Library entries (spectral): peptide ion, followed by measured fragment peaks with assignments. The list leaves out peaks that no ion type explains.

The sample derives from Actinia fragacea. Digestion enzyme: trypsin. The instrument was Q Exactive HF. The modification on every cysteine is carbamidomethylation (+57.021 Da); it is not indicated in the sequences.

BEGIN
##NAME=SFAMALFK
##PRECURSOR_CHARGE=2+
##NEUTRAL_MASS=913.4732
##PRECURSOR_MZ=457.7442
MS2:
pk 104.053 11 Imm-M
pk 120.081 48 Imm-F
pk 129.102 30 y1-H2O+
pk 130.086 24 y1-NH3+
pk 147.112 34 y1+
pk 207.112 100 a2+
pk 235.107 16 b2+
pk 274.121 21 internal AMA
pk 294.180 22 y2+
pk 387.205 5 internal AMAL
pk 407.264 7 y3+
pk 478.302 6 y4+
pk 609.339 13 y5+
pk 680.378 28 y6+
END
Certainty: 99%

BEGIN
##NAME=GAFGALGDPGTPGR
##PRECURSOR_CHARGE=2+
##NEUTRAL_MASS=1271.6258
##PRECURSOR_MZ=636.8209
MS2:
pk 101.071 4 a2+
pk 120.081 34 Imm-F
pk 129.066 2 b2+
pk 143.118 2 internal LG-CO
pk 155.081 2 internal PG
pk 157.133 2 internal AL-CO
pk 171.113 1 internal LG
pk 175.118 4 y1+
pk 185.128 1 internal AL
pk 205.096 6 internal FG
pk 242.149 2 internal GAL
pk 276.133 11 b3+
pk 286.139 2 internal LGD
pk 305.160 2 a4+
pk 312.166 2 y3-NH3+
pk 329.192 15 y3+
pk 333.154 6 b4+
pk 357.176 1 internal ALGD
pk 376.197 9 a5+
pk 404.191 9 b5+
pk 430.239 1 y4+
pk 487.261 1 y5+
pk 489.279 5 a6+
pk 517.272 1 b6+
pk 566.302 2 y6-H2O+
pk 584.312 100 y6+
pk 627.815 1 precursor-H2O++
pk 671.312 2 b8-H2O+
pk 699.339 4 y7+
pk 756.360 22 y8+
pk 869.444 15 y9+
pk 940.479 5 y10+
pk 997.501 10 y11+
pk 1144.563 1 y12+
END
Certainty: 99%

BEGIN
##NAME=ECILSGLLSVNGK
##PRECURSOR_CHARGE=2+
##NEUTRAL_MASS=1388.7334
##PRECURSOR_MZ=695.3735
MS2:
pk 102.055 17 a1+
pk 129.102 22 y1-H2O+
pk 130.086 10 y1-NH3+
pk 133.043 5 Imm-C(cam)
pk 147.112 19 y1+
pk 171.112 5 internal GL
pk 187.107 6 y2-NH3+
pk 199.180 7 internal IL-CO
pk 201.123 11 internal LS
pk 204.134 19 y2+
pk 227.175 5 internal IL
pk 246.126 12 internal CI-CO
pk 258.144 11 internal LSG
pk 262.085 13 a2+
pk 272.069 64 b2-H2O+
pk 274.121 9 internal CI
pk 290.080 100 b2+
pk 301.150 13 y3-NH3+
pk 318.176 37 y3+
pk 371.228 12 internal ILSG
pk 385.153 61 b3-H2O+
pk 403.163 45 b3+
pk 417.244 16 y4+
pk 487.250 6 y5-NH3+
pk 498.238 13 b4-H2O+
pk 504.276 38 y5+
pk 617.359 23 y6+
pk 730.440 8 y7+
pk 773.382 6 b7+
pk 787.464 38 y8+
pk 856.484 5 y9-H2O+
pk 857.475 8 y9-NH3+
pk 874.496 81 y9+
pk 969.564 5 y10-H2O+
pk 970.555 6 y10-NH3+
pk 987.581 55 y10+
pk 1100.662 22 y11+
END
Certainty: 99%

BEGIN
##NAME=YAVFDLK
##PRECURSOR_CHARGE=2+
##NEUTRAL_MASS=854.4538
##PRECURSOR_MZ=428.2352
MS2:
pk 120.081 100 Imm-F
pk 129.102 24 y1-H2O+
pk 130.086 13 y1-NH3+
pk 136.075 93 Imm-Y
pk 147.112 22 y1+
pk 207.113 28 a2+
pk 235.107 25 b2+
pk 260.196 29 y2+
pk 362.169 17 internal VFD
pk 375.223 6 y3+
pk 376.188 4 internal FDL
pk 522.292 17 y4+
pk 621.357 20 y5+
pk 692.398 17 y6+
END
Certainty: 99%

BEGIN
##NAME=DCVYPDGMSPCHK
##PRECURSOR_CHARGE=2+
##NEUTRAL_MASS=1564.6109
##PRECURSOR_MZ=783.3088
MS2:
pk 110.071 8 Imm-H
pk 129.102 6 y1-H2O+
pk 130.086 3 y1-NH3+
pk 133.043 2 Imm-C(cam)
pk 136.075 12 Imm-Y
pk 147.112 6 y1+
pk 248.070 10 a2+
pk 276.064 97 b2+
pk 284.171 7 y2+
pk 347.137 3 a3+
pk 357.117 3 b3-H2O+
pk 375.132 68 b3+
pk 505.707 3 y9-H2O++
pk 514.719 13 y9++
pk 538.195 6 b4+
pk 541.254 36 y4+
pk 596.247 10 y10++
pk 628.284 11 y5+
pk 816.350 23 y7+
pk 931.374 11 y8+
pk 1010.411 10 y9-H2O+
pk 1028.426 100 y9+
pk 1191.488 27 y10+
END
Certainty: 90%